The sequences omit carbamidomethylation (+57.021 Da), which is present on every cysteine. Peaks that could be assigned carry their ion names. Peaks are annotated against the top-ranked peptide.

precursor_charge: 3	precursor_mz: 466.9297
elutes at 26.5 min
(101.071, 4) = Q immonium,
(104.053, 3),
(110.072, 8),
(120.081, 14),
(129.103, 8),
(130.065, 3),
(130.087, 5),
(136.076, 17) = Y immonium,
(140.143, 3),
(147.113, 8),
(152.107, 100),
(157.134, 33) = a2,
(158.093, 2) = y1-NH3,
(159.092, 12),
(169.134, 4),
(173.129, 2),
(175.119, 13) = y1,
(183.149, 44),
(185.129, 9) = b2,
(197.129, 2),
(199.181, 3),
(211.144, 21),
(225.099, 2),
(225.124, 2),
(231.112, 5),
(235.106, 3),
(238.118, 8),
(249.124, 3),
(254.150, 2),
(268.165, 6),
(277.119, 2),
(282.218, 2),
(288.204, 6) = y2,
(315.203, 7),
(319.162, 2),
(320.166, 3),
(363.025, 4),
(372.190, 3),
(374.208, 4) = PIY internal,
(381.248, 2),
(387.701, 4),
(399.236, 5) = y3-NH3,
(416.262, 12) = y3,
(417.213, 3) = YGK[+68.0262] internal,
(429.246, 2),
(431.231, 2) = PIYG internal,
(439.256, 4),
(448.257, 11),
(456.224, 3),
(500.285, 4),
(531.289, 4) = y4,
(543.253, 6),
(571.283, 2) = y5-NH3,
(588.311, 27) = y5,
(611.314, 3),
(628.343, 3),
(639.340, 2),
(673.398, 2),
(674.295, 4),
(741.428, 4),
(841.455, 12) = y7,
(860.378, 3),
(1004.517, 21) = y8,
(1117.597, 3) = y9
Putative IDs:
#1 ALPIYGK[+68.0262]GDQIR, 99%
Modified residues: crotonylation on K7 | Matched intensity: 34% | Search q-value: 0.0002 | Protein: dTDP-glucose 4,6-dehydratase 1 (rfbB, P37759) | Position in protein: 220-231 | Residues the ladder does not order: A1-L2, G6-K7

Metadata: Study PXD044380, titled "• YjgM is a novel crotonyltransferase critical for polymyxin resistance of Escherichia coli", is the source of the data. Derived from Escherichia coli. The proteins underwent trypsin digestion. How were the spectra acquired? On Q Exactive, using HCD.